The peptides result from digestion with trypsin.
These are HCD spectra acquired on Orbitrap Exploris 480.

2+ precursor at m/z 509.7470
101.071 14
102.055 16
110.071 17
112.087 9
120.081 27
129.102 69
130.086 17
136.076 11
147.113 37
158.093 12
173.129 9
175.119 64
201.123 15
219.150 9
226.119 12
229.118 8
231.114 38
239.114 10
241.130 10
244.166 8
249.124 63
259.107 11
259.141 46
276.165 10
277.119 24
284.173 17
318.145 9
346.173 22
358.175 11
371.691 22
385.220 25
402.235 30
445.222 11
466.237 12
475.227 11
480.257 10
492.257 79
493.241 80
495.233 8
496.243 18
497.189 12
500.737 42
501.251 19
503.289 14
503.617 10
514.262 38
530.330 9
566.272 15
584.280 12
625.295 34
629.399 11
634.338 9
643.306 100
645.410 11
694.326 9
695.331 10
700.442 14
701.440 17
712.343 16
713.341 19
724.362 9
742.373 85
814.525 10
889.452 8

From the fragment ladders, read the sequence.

A precursor at m/z 509.7470 with charge 2+ means a neutral mass of 1017.479 Da.

The y ions, taken from the C-terminus, build up from water plus a proton (19.018):
y1 147.113: +128.095 = K
y2 284.173: +137.060 = H
y3 385.220: +101.047 = T
y4 514.262: +129.042 = E
y5 643.306: +129.044 = E
y6 742.373: +99.067 = V
Remainder from the last y ion to MH+: 276.11 = maybe E + F; order not shown

Reading, N- to C-terminus: [276.11]VEETHK (unresolved stretches are given as masses).

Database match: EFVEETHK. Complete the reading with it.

The gap of 276.11 is EF, calculated 276.111.
The whole peptide comes to 1017.477 Da, against 1017.479 measured.

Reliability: confident
Annotated peaks:
  102.055 a1
  110.071 imm(H)
  120.081 imm(F)
  129.102 y1-H2O
  130.086 y1-NH3
  147.113 y1
  201.123 int(VE-CO)
  229.118 int(VE)
  239.114 int(TH)
  249.124 a2
  259.107 b2-H2O
  277.119 b2
  284.173 y2
  358.175 b3-H2O
  371.691 y6++
  385.220 y3
  445.222 y7++
  500.737 prec-H2O++
  514.262 y4
  625.295 y5-H2O
  643.306 y5
  724.362 y6-H2O
  742.373 y6